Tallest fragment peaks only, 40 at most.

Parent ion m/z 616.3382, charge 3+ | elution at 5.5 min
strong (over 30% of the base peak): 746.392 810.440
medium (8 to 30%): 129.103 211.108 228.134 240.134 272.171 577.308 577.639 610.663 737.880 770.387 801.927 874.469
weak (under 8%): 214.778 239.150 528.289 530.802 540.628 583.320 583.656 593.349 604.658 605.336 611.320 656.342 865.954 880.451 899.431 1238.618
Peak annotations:
| m/z | ion |
|---|---|
| 272.171 | y_2 +PR |
| 528.289 | y_4 +QQ |
| 656.342 | y_5 +Q |
| 770.387 | y_6 +N |
| 899.431 | y_7 +E |
| 1238.618 | y_10 +PNK |
| 746.392 | y_12++ +PR |
| 810.440 | y_13++ +K |
| 540.628 | y_13+++ |
| 874.469 | y_14++ +Q |
| 228.134 | b_2 +VQ |
| 737.880 | y_12-NH3++ |
| 801.927 | y_13-NH3++ |
| 865.954 | y_14-NH3++ |
| 211.108 | b_2-NH3 |
| 530.802 | b_9-NH3++ |
| 610.663 | p-NH3+++ |
| 593.349 | internal PRPNK |
Candidate sequences:
1. VQKPRPNKENQQQPR (0.99)
Backbone bonds with an ion: 9 of 14 | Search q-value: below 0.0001 | Precursor neutral mass: 1845.993 Da | Residues whose order the peaks leave open: P4-R5, P6-K8, P14-R15

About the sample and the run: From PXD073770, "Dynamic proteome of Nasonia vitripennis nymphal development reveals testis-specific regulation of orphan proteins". Sample from Nasonia vitripennis. Digested with trypsin. Which instrument? Q Exactive HF.